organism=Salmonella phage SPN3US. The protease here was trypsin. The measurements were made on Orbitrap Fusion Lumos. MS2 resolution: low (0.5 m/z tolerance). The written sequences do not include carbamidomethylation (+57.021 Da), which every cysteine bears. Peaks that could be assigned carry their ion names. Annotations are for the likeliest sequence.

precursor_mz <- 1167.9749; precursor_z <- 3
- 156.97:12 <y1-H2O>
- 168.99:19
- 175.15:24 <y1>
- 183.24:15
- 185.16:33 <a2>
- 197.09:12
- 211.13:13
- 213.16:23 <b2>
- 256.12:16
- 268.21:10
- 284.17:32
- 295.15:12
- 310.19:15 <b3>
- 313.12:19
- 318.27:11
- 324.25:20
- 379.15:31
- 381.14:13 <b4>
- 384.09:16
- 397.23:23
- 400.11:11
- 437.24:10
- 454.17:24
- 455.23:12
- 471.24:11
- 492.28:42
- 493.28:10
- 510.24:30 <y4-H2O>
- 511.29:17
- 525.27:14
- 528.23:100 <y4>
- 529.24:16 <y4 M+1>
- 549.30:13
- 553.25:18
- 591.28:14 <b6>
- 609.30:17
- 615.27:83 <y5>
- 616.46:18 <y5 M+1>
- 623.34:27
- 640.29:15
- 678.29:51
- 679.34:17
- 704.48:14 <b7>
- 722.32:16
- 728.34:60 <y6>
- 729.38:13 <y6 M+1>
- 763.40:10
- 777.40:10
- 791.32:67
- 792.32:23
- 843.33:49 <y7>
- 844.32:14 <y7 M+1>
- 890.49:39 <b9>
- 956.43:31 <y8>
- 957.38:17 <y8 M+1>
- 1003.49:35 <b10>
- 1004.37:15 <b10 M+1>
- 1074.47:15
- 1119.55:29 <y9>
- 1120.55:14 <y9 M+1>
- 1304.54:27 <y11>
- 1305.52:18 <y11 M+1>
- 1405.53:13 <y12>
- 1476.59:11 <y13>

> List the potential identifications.
VIPAPLLGEIPWLGVSPSQAATGQYLDLSPLE[Methyl]R (probable)